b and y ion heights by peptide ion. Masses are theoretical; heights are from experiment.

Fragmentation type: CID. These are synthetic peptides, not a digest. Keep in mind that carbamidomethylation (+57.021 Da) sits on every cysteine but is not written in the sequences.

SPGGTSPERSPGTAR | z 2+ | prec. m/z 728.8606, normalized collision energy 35
BEGIN PEAKS
242.114: 2 = b3
246.156: 2 = y2
299.135: 3 = b4
347.204: 5 = y3
372.709: 10 = y7(2+)
400.183: 5 = b5
404.225: 4 = y4
435.209: 1 = b9(2+)
437.230: 1 = y8(2+)
478.725: 1 = b10(2+)
485.757: 11 = y9(2+)
487.215: 4 = b6
501.278: 42 = y5
527.252: 1 = b11(2+)
529.273: 10 = y10(2+)
579.797: 7 = y11(2+)
584.267: 2 = b7
588.310: 57 = y6
606.286: 4 = b13(2+)
608.307: 16 = y12(2+)
636.818: 100 = y13(2+)
641.805: 7 = b14(2+)
685.345: 19 = y14(2+)
744.411: 33 = y7
869.411: 23 = b9
873.454: 1 = y8
956.443: 23 = b10
970.506: 5 = y9
1053.496: 2 = b11
1057.538: 1 = y10
1110.517: 5 = b12
1158.586: 1 = y11
1211.565: 7 = b13
1215.608: 1 = y12
1272.629: 1 = y13
1282.602: 37 = b14
END PEAKS

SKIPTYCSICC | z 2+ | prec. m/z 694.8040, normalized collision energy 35
BEGIN PEAKS
216.134: 13 = b2
264.163: 1 = b5(2+)
329.218: 30 = b3
339.079: 40 = y2
426.271: 3 = b4
452.163: 5 = y3
469.226: 3 = b8(2+)
527.319: 8 = b5
539.195: 13 = y4
605.783: 10 = b10(2+)
651.288: 1 = y10(2+)
699.226: 1 = y5
850.413: 28 = b7
862.289: 14 = y6
937.445: 5 = b8
963.337: 4 = y7
1050.529: 45 = b9
1060.390: 100 = y8
1173.474: 23 = y9
1210.559: 30 = b10
1301.569: 1 = y10
END PEAKS

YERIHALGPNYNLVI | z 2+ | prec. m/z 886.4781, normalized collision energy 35
BEGIN PEAKS
344.254: 1 = y3
442.243: 1 = b7(2+)
449.214: 2 = b3
519.280: 1 = b9(2+)
562.298: 3 = b4
576.301: 1 = b10(2+)
621.361: 1 = y5
657.833: 3 = b11(2+)
662.375: 1 = y12(2+)
699.357: 11 = b5
714.855: 19 = b12(2+)
735.404: 1 = y6
740.425: 4 = y13(2+)
770.394: 14 = b6
771.397: 73 = b13(2+)
820.931: 100 = b14(2+)
832.456: 6 = y7
889.478: 1 = y8
940.500: 8 = b8
1002.562: 5 = y9
1037.553: 1 = b9
1073.599: 4 = y10
1151.596: 2 = b10
1210.658: 2 = y11
1314.659: 2 = b11
1323.742: 1 = y12
1428.702: 1 = b12
1541.786: 1 = b13
1608.886: 1 = y14
1640.854: 1 = b14
END PEAKS

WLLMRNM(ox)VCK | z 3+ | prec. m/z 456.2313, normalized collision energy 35
BEGIN PEAKS
147.113: 2 = y1
154.075: 1 = y2(2+)
277.127: 1 = y4(2+)
300.171: 15 = b2
307.143: 1 = y2
334.149: 1 = y5(2+)
350.702: 2 = b5(2+)
406.212: 7 = y3
407.723: 7 = b6(2+)
412.199: 6 = y6(2+)
413.255: 7 = b3
477.720: 17 = y7(2+)
481.241: 3 = b7(2+)
530.775: 1 = b8(2+)
534.262: 100 = y8(2+)
544.295: 1 = b4
553.247: 7 = y4
590.804: 50 = y9(2+)
610.790: 5 = b9(2+)
667.290: 1 = y5
700.396: 2 = b5
814.439: 1 = b6
823.391: 1 = y6
961.475: 1 = b7
1060.543: 1 = b8
END PEAKS

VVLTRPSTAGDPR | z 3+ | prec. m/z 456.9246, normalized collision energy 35
BEGIN PEAKS
175.119: 2 = y1
194.103: 1 = y3(2+)
199.144: 20 = b2
258.132: 1 = y5(2+)
272.172: 52 = y2
285.192: 1 = b5(2+)
308.656: 1 = y6(2+)
312.228: 3 = b3
333.719: 1 = b6(2+)
377.235: 1 = b7(2+)
387.199: 1 = y3
400.698: 1 = y8(2+)
413.276: 2 = b4
427.758: 1 = b8(2+)
444.220: 4 = y4
463.277: 1 = b9(2+)
478.749: 2 = y9(2+)
491.788: 1 = b10(2+)
515.257: 1 = y5
529.273: 11 = y10(2+)
549.301: 35 = b11(2+)
569.377: 4 = b5
585.815: 100 = y11(2+)
597.828: 1 = b12(2+)
616.305: 1 = y6
635.349: 4 = y12(2+)
666.430: 1 = b6
703.337: 1 = y7
753.462: 1 = b7
800.390: 1 = y8
854.509: 1 = b8
1097.595: 1 = b11
END PEAKS

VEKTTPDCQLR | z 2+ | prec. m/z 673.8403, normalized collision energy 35
BEGIN PEAKS
229.118: 2 = b2
280.158: 1 = b5(2+)
288.203: 1 = y2
346.163: 1 = y5(2+)
357.213: 17 = b3
386.198: 1 = b7(2+)
416.262: 1 = y3
445.213: 1 = y7(2+)
458.261: 15 = b4
495.737: 68 = y8(2+)
530.242: 12 = b9(2+)
559.785: 82 = y9(2+)
576.292: 26 = y4
624.306: 17 = y10(2+)
656.361: 23 = b6
691.319: 2 = y5
771.388: 13 = b7
788.372: 100 = y6
889.420: 55 = y7
931.419: 1 = b8
990.467: 94 = y8
1059.478: 2 = b9
1118.562: 7 = y9
1172.562: 3 = b10
END PEAKS

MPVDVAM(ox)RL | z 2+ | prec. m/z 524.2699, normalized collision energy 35
BEGIN PEAKS
229.101: 4 = b2
288.203: 3 = y2
303.176: 1 = y5(2+)
328.169: 23 = b3
360.689: 1 = y6(2+)
410.223: 5 = y7(2+)
435.238: 6 = y3
443.196: 10 = b4
458.723: 100 = b8(2+)
458.750: 100 = y8(2+)
506.276: 30 = y4
542.264: 8 = b5
605.344: 16 = y5
613.301: 3 = b6
720.371: 37 = y6
760.337: 1 = b7
819.439: 22 = y7
916.438: 15 = b8
916.492: 15 = y8
END PEAKS

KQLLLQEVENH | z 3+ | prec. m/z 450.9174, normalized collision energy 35
BEGIN PEAKS
129.084: 3 = b2(2+)
156.077: 16 = y1
200.085: 2 = y3(2+)
242.168: 10 = b4(2+)
249.619: 17 = y4(2+)
257.161: 6 = b2
270.120: 10 = y2
298.710: 20 = b5(2+)
314.140: 21 = y5(2+)
362.739: 67 = b6(2+)
370.245: 25 = b3
378.170: 40 = y6(2+)
399.162: 66 = y3
427.261: 64 = b7(2+)
434.712: 21 = y7(2+)
476.795: 47 = b8(2+)
483.329: 59 = b4
491.254: 15 = y8(2+)
498.231: 76 = y4
541.316: 10 = b9(2+)
547.796: 6 = y9(2+)
596.413: 65 = b5
598.338: 12 = b10(2+)
611.825: 39 = y10(2+)
627.273: 100 = y5
724.472: 18 = b6
755.332: 8 = y6
853.514: 13 = b7
868.416: 1 = y7
952.583: 1 = b8
981.500: 1 = y8
1081.625: 1 = b9
1094.584: 1 = y9
END PEAKS

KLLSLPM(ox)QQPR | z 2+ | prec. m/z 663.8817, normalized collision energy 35
BEGIN PEAKS
242.186: 7 = b2
272.172: 8 = y2
278.197: 1 = b5(2+)
338.166: 6 = y5(2+)
355.270: 9 = b3
386.692: 9 = y6(2+)
400.230: 2 = y3
400.241: 2 = b7(2+)
442.302: 9 = b4
443.234: 6 = y7(2+)
464.270: 6 = b8(2+)
528.289: 4 = y4
528.299: 4 = b9(2+)
543.292: 6 = y9(2+)
555.386: 44 = b5
576.826: 6 = b10(2+)
652.439: 10 = b6
675.324: 1 = y5
772.377: 100 = y6
799.475: 1 = b7
885.461: 19 = y7
927.533: 3 = b8
972.493: 33 = y8
1055.592: 5 = b9
1085.577: 29 = y9
1152.645: 3 = b10
1198.661: 11 = y10
END PEAKS

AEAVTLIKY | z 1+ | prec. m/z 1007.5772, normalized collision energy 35
BEGIN PEAKS
310.176: 12 = y2
371.193: 8 = b4
423.260: 16 = y3
472.240: 7 = b5
536.344: 14 = y4
585.324: 100 = b6
637.392: 28 = y5
698.408: 82 = b7
736.460: 7 = y6
807.497: 33 = y7
826.503: 13 = b8
936.540: 1 = y8
END PEAKS

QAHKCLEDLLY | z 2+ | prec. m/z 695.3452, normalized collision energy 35
BEGIN PEAKS
200.103: 1 = b2
295.165: 5 = y2
313.147: 1 = b5(2+)
337.162: 1 = b3
408.249: 2 = y3
434.211: 1 = b7(2+)
465.257: 1 = b4
491.724: 3 = b8(2+)
523.276: 2 = y4
548.266: 25 = b9(2+)
595.797: 100 = y9(2+)
604.808: 95 = b10(2+)
625.287: 3 = b5
631.316: 6 = y10(2+)
652.319: 6 = y5
738.372: 2 = b6
765.403: 1 = y6
867.414: 4 = b7
925.434: 1 = y7
982.441: 4 = b8
1053.529: 2 = y8
1095.525: 5 = b9
1190.587: 2 = y9
1208.609: 1 = b10
1261.625: 1 = y10
END PEAKS

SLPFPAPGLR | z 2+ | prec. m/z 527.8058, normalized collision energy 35
BEGIN PEAKS
175.119: 1 = y1
201.123: 1 = b2
298.176: 1 = b3
305.687: 1 = y6(2+)
345.224: 1 = y3
427.748: 100 = y8(2+)
442.277: 1 = y4
445.245: 3 = b4
484.290: 1 = y9(2+)
513.314: 1 = y5
542.297: 1 = b5
610.367: 9 = y6
613.334: 1 = b6
710.387: 1 = b7
757.436: 1 = y7
767.409: 1 = b8
854.488: 5 = y8
880.493: 1 = b9
END PEAKS

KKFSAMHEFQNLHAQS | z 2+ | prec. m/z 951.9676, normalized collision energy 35
BEGIN PEAKS
305.146: 1 = y3
404.266: 1 = b3
442.204: 11 = y4
480.242: 1 = b8(2+)
491.298: 1 = b4
537.254: 1 = y9(2+)
555.289: 3 = y5
562.335: 3 = b5
605.784: 1 = y10(2+)
669.331: 6 = y6
671.304: 1 = y11(2+)
693.375: 11 = b6
731.369: 3 = b12(2+)
750.338: 2 = y13(2+)
797.390: 4 = y7
799.898: 63 = b13(2+)
823.873: 14 = y14(2+)
830.434: 13 = b7
835.417: 75 = b14(2+)
887.920: 21 = y15(2+)
899.446: 100 = b15(2+)
944.458: 16 = y8
959.477: 6 = b8
1073.501: 9 = y9
1106.545: 7 = b9
1210.560: 14 = y10
1234.604: 8 = b10
1341.600: 6 = y11
1348.647: 5 = b11
1412.638: 2 = y12
1461.731: 17 = b12
1499.670: 4 = y13
1598.790: 2 = b13
1646.738: 2 = y14
1669.827: 1 = b14
1774.833: 1 = y15
END PEAKS

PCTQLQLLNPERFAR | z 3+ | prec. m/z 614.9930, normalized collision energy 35
BEGIN PEAKS
175.119: 1 = y1
197.116: 1 = y3(2+)
246.156: 1 = y2
258.091: 8 = b2
275.166: 2 = y4(2+)
339.688: 1 = y5(2+)
359.138: 2 = b3
388.214: 3 = y6(2+)
393.224: 1 = y3
445.236: 4 = y7(2+)
487.197: 2 = b4
501.778: 6 = y8(2+)
549.326: 3 = y4
558.320: 11 = y9(2+)
600.281: 7 = b5
622.349: 10 = y10(2+)
678.891: 23 = y11(2+)
725.877: 2 = b12(2+)
728.340: 2 = b6
742.920: 9 = y12(2+)
775.421: 2 = y6
793.444: 100 = y13(2+)
799.411: 2 = b13(2+)
834.930: 3 = b14(2+)
841.424: 2 = b7
873.459: 46 = y14(2+)
889.464: 1 = y7
954.508: 1 = b8
1002.548: 1 = y8
1068.551: 1 = b9
1115.632: 1 = y9
1294.646: 1 = b11
END PEAKS